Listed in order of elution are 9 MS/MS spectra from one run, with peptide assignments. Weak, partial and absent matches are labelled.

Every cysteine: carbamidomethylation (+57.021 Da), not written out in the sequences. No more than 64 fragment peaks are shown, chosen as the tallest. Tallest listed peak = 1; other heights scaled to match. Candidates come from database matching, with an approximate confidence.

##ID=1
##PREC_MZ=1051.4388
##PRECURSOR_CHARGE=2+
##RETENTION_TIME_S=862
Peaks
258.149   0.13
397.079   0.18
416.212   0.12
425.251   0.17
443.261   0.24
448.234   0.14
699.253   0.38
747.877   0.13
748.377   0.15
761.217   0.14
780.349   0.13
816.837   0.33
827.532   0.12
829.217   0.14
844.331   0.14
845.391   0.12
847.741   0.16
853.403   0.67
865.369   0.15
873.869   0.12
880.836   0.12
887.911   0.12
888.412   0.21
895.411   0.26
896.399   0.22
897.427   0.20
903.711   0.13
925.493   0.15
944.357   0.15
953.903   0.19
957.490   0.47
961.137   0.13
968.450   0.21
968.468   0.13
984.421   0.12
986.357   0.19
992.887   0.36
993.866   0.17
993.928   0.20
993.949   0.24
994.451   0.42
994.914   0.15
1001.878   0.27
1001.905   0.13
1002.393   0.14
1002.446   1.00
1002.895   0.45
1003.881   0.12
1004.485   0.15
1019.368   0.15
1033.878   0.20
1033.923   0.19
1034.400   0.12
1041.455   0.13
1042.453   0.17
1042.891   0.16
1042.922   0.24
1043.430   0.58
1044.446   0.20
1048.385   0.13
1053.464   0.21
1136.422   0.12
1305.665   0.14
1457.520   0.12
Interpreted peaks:
mz,ion
258.15,y2-NH3
397.08,b3
425.25,y4-H2O
443.26,y4
699.25,b7-H3PO4
853.40,y16^2
865.37,b17-H3PO4^2
887.91,y17-H3PO4^2
888.41,y17-H3PO4^2 iso1
957.49,y9
993.93,y18^2
1002.45,precursor-H3PO4^2
1042.45,precursor-H2O^2
1042.92,precursor-NH3^2
1043.43,precursor-NH3^2 iso1
1305.67,y12
1457.52,b13
Top hit: DNS[Phospho]PDSTPNHPSQTTPAQK
Chance of being right: 85%
Precursor error: -5.7 ppm | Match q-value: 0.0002 | Stretches of unproven order: N2-S3, P4-T7, P8-H10, P11-Q13, P16-K19

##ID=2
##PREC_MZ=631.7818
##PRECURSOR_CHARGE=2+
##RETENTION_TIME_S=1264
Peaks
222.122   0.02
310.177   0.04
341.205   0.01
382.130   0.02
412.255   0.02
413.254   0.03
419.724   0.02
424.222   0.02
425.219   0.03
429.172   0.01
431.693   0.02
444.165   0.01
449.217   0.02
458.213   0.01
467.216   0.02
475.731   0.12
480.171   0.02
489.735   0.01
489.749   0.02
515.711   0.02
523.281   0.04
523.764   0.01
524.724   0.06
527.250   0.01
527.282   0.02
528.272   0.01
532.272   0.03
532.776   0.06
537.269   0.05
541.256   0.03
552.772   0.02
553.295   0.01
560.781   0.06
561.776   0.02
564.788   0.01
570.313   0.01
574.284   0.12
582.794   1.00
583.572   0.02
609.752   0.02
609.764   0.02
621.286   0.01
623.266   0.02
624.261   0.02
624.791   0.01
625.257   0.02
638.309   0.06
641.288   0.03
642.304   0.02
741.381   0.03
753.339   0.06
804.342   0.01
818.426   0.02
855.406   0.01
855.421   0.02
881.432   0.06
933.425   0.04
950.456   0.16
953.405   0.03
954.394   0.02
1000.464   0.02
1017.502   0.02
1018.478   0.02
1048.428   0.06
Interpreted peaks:
mz,ion
310.18,y2
382.13,b3
412.26,b4-H3PO4
424.22,y3
475.73,y8-H3PO4^2
515.71,y8-H2O^2
523.28,y4
524.72,y8^2
527.28,b5-H3PO4
532.27,y9-H3PO4^2
582.79,precursor-H3PO4^2
621.29,y5-NH3
623.27,precursor-NH3^2
625.26,b5
638.31,y5
642.30,b6-H3PO4
741.38,b7-H3PO4
753.34,y6
855.42,b8-H3PO4
881.43,y7
950.46,y8-H3PO4
953.41,b8
1018.48,b9-H3PO4
1048.43,y8
Top hit: TLS[Phospho]KDDVNYK
Chance of being right: 99%
Precursor error: -8.0 ppm | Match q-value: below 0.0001 | Stretches of unproven order: T1-L2, Y9-K10

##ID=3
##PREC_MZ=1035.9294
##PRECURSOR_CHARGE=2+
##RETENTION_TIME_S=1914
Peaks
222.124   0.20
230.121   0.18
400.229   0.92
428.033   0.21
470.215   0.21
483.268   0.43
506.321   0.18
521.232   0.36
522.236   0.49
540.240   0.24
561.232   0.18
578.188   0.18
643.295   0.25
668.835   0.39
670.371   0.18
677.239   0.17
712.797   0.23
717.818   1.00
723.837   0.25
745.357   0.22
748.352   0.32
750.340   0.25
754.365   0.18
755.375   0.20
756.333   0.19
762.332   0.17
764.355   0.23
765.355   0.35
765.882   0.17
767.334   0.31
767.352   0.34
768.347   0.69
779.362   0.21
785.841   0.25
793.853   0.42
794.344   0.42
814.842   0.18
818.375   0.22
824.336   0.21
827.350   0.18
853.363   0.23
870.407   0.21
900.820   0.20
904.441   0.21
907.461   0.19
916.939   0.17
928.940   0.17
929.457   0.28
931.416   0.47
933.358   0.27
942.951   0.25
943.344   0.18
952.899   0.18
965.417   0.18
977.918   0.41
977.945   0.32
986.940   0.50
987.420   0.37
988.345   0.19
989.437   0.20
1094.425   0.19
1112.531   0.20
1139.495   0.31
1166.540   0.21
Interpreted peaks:
mz,ion
400.23,y3
483.27,y4-H3PO4
540.24,internal PQANE
561.23,y9-NH3^2
668.84,y12-H3PO4^2
717.82,y12^2
764.36,b8-H3PO4
767.35,y6
931.42,y17-H3PO4^2
933.36,b9
986.94,precursor-H3PO4^2
Top hit: [Gln->pyro-Glu]-QGSIT[Phospho]SPQANEQSVT[Phospho]PQR
Chance of being right: 45%
Competing matches: [Gln->pyro-Glu]-QGSITS[Phospho]PQANEQSVT[Phospho]PQR (confidence 25%); [Gln->pyro-Glu]-QGS[Phospho]ITSPQANEQSVT[Phospho]PQR (confidence 15%)

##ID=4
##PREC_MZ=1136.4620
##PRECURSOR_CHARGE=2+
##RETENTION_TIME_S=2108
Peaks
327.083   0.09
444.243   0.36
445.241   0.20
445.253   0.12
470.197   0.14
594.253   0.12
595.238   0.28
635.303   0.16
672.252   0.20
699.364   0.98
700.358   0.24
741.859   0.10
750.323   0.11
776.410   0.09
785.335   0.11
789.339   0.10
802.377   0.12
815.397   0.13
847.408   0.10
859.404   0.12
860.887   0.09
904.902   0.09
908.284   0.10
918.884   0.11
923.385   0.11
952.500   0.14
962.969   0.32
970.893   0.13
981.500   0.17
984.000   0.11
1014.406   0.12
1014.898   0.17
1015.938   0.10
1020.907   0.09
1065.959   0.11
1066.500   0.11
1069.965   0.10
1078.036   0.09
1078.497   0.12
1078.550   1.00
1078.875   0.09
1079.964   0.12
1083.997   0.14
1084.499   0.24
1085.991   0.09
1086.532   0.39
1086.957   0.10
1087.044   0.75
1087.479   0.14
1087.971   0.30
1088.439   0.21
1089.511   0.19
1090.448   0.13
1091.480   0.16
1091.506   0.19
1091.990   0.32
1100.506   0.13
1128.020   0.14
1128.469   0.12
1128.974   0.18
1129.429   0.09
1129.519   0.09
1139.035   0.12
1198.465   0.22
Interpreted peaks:
mz,ion
470.20,b5
595.24,y5
672.25,b7
785.34,b8
1014.41,b20-H3PO4^2
1014.90,b19^2
1087.48,precursor-H3PO4^2
Top hit: SASSHSDIEEMTDSSLPSS[Phospho]PK
Chance of being right: 40%
Competing matches: SASSHSDIEEMTDSSLPS[Phospho]SPK (confidence 20%); SASSHSDIEEMTDS[Phospho]SLPSSPK (confidence 10%); SASSHSDIEEMTDSS[Phospho]LPSSPK (confidence 10%)

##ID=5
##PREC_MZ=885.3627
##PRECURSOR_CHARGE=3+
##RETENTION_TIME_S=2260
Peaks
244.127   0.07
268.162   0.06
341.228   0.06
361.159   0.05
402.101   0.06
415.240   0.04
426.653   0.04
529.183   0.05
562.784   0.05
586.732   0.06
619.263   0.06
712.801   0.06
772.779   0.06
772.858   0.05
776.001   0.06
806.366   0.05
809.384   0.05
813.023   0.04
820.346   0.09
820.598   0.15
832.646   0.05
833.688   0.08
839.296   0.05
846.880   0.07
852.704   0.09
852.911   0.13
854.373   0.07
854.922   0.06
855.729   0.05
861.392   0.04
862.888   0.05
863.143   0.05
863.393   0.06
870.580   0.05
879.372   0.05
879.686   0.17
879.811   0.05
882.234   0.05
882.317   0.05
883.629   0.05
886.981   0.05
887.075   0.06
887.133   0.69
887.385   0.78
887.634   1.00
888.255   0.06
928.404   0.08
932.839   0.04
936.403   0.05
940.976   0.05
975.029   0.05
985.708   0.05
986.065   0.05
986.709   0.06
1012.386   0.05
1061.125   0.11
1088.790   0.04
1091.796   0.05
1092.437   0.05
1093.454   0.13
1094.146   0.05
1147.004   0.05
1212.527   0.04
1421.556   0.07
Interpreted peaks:
mz,ion
244.13,y2-NH3
402.10,b4-H2O
426.65,b8-H3PO4^2
772.78,b14^2
852.70,precursor-H3PO4^3
852.91,y16^2
879.37,precursor-H2O^3
879.69,precursor-NH3^3
936.40,y17^2
Top hit: CGDSHPES[Phospho]PVGFGHMSTTGCVLNK
Chance of being right: 50%
Competing matches: CGDS[Phospho]HPESPVGFGHMSTTGCVLNK (confidence 10%)

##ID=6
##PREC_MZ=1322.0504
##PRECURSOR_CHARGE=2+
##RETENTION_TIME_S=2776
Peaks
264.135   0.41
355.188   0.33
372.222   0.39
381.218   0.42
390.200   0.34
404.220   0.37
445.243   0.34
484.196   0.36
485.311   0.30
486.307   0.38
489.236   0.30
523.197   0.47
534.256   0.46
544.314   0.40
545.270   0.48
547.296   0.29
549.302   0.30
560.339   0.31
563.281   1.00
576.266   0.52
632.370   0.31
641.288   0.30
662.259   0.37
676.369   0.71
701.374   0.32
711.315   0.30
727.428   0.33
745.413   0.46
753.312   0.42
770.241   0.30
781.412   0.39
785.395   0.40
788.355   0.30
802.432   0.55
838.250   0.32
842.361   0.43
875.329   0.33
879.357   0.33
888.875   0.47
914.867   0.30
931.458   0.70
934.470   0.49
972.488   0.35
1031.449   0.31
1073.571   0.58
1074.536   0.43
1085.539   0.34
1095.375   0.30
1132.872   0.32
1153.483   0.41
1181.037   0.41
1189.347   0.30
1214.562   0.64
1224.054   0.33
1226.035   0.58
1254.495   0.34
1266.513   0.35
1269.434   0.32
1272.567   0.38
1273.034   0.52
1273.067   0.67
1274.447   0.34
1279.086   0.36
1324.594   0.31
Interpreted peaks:
mz,ion
372.22,y3
485.31,y4
534.26,internal QYIE
545.27,b5-H2O
563.28,b5
676.37,b6
701.37,y6
785.40,y7-NH3
802.43,y7
931.46,y8
1273.07,precursor-H3PO4^2
Top hit: TAVQYIES[Phospho]SDS[Phospho]EEIETSELPQK
Chance of being right: 45%
Competing matches: TAVQYIES[Phospho]S[Phospho]DSEEIETSELPQK (confidence 30%); TAVQYIESS[Phospho]DS[Phospho]EEIETSELPQK (confidence 15%)

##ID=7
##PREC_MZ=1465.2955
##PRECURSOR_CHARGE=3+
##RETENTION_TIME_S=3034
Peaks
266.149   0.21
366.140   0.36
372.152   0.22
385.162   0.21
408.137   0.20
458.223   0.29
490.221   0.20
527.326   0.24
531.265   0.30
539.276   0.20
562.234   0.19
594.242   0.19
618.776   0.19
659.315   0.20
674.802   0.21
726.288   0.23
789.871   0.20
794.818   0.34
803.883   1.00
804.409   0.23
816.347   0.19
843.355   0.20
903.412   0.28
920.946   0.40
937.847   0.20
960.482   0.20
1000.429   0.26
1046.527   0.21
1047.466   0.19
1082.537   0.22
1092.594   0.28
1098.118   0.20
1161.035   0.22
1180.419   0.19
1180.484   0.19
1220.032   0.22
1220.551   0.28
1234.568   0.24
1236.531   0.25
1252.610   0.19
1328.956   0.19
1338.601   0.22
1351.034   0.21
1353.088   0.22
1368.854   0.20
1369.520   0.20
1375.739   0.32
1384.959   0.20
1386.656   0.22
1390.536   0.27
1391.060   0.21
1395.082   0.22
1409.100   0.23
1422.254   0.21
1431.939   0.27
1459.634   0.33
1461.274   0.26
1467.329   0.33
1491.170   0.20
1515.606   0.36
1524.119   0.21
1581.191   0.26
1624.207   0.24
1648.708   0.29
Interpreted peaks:
mz,ion
816.35,b15^2
1338.60,y24^2
1409.10,y26-NH3^2
1459.63,b13
Top hit: HEAS[Phospho]AQIDEIVGETASEADSSETSVSEKENGHEKDDDVIR
Chance of being right: 35%
Competing matches: FEEMCGLVMGMFTRLS[Phospho]NCANRTILYDMYSYVWDIK (confidence 5%)

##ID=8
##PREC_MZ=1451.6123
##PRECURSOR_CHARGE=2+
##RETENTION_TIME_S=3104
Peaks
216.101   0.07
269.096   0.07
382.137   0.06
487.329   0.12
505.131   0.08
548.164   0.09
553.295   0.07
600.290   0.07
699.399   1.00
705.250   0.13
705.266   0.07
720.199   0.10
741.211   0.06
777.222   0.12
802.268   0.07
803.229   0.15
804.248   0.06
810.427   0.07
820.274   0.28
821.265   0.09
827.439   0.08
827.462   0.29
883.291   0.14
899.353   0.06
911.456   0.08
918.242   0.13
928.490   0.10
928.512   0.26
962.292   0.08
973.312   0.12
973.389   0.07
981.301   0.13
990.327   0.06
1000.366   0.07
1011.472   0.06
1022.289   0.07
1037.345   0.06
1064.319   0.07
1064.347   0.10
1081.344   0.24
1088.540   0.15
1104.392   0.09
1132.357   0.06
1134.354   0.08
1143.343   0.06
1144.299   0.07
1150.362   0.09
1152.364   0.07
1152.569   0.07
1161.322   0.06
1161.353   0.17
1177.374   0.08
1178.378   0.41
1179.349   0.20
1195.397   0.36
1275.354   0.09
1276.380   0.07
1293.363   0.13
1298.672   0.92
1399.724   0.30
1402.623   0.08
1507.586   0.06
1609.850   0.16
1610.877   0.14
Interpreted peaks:
mz,ion
487.33,y4
505.13,internal DNDC
553.30,internal PDQVI
699.40,y6
705.25,b7-H3PO4
803.23,b7
810.43,y7-NH3
820.27,b8-H3PO4
827.46,y7
918.24,b8
928.51,y8
1081.34,b10-H3PO4
1088.54,y9
1161.32,b10-H2O
1179.35,b10
1195.40,b11-H3PO4
1275.35,b11-H2O
1293.36,b11
1298.67,y11
1399.72,y12
1402.62,precursor-H3PO4^2
1609.85,y14
Top hit: AS[Phospho]GDYDNDCTNPITPLCTQPDQVIK
Chance of being right: 85%
Precursor error: -3.4 ppm | Stretches of unproven order: A1-N7, C9-T10, P12-I13, P15-L16, P20-D21, Q22-K25

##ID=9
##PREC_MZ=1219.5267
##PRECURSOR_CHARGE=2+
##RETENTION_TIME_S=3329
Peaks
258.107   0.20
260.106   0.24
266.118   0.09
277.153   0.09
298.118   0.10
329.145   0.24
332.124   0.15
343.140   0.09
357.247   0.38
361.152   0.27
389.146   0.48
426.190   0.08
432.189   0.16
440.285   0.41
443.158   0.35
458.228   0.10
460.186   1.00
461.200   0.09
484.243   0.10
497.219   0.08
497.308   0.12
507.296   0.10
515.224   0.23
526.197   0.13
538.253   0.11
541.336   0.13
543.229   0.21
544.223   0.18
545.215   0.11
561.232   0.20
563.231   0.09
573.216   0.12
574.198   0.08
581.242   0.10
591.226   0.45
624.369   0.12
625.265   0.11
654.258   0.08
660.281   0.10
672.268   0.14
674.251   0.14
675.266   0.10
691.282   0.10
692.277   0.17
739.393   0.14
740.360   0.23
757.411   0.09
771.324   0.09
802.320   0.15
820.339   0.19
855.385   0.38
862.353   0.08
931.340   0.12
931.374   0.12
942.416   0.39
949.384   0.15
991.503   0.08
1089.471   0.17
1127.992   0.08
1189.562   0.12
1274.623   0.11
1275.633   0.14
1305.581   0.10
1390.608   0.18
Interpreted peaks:
mz,ion
258.11,internal QE
260.11,b2
329.15,internal QEA
332.12,internal EAM
357.25,y3
361.15,a3
389.15,b3
432.19,a4
440.29,y4-H3PO4
443.16,b4-NH3
460.19,b4
538.25,y4
541.34,y5-H3PO4
563.23,a5
573.22,b5-H2O
574.20,b5-NH3
591.23,b5
674.25,b6-H2O
692.28,b6
740.36,y6
757.41,y7-H3PO4
802.32,b7-H2O
820.34,b7
855.39,y7
931.37,b8-H2O
942.42,y8
949.38,b8
991.50,y9-H3PO4
1089.47,y9
1390.61,y12
Top hit: MQEAMTQEVSDVFSDTTT[Phospho]PIK
Chance of being right: 98%
Precursor error: -1.7 ppm | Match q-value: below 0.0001 | Stretches of unproven order: M1-Q2, S10-V12, P19-K21

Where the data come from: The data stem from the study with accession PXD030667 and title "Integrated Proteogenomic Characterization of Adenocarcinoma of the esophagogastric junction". Sample from Homo sapiens. Tissue ground in liquid nitrogen, Triton X-100 lysis, TCA precipitation, trypsin digestion; IMAC phosphopeptide enrichment for phosphoproteome; nanoElute nanoLC on 25 cm C18 column, timsTOF Pro in PASEF mode. Digestion of the proteins employed trypsin.